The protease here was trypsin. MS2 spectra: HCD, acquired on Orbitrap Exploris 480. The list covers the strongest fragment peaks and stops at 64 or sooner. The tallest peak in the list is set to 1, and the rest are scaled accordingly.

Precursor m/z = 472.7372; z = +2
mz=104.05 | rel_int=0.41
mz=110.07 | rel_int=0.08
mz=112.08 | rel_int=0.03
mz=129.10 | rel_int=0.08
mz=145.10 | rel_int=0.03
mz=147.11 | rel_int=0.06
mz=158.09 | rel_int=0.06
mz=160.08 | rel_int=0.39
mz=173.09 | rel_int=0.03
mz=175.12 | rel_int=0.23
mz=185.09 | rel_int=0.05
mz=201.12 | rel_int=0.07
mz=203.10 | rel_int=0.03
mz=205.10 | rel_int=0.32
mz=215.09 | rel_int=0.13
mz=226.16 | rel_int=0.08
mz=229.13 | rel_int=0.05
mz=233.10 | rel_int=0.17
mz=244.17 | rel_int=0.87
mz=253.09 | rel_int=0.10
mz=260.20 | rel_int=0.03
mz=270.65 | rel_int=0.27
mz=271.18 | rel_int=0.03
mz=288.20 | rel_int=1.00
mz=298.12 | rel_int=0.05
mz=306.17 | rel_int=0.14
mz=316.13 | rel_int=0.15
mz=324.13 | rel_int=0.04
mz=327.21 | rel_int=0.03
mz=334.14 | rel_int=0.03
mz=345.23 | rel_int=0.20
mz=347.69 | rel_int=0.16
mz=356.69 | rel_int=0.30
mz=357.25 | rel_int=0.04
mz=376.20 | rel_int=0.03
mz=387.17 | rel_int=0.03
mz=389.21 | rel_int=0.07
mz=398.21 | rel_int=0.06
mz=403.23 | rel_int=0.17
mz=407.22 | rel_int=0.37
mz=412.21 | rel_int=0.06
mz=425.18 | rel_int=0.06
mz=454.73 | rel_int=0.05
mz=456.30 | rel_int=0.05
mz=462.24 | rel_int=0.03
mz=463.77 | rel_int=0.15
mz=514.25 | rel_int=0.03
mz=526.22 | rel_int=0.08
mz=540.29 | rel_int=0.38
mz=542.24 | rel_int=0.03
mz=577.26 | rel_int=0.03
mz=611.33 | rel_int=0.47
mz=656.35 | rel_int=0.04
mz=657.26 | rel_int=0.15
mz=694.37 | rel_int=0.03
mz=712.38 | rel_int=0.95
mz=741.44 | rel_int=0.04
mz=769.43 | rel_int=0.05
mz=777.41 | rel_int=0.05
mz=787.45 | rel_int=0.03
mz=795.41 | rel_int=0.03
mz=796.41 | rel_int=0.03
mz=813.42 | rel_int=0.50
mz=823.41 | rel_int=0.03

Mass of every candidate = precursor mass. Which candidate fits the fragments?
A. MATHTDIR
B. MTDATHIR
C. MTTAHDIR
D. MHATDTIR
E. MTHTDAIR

Answer C: MTTAHDIR. How many b and y ions match? 7 for A, 8 for B, 14 for C, 5 for D and 8 for E.

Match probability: 0.99
Annotated peaks: 104.05 is Imm-M | 110.07 is Imm-H | 145.10 is int(TA-CO) | 158.09 is y1-NH3 | 173.09 is int(TA) | 175.12 is y1 | 185.09 is int(TT-H2O) | 203.10 is int(TT) | 205.10 is a2 | 215.09 is b2-H2O | 233.10 is b2 | 253.09 is int(HD) | 270.65 is y4²⁺ | 271.18 is y2-NH3 | 288.20 is y2 | 306.17 is y5²⁺ | 316.13 is b3-H2O | 324.13 is int(AHD) | 334.14 is b3 | 347.69 is y6-H2O²⁺ | 356.69 is y6²⁺ | 387.17 is b4-H2O | 398.21 is y7-H2O²⁺ | 403.23 is y3 | 407.22 is y7²⁺ | 425.18 is int(TAHD) | 514.25 is a5 | 540.29 is y4 | 542.24 is b5 | 611.33 is y5 | 694.37 is y6-H2O | 712.38 is y6 | 795.41 is y7-H2O | 796.41 is y7-NH3 | 813.42 is y7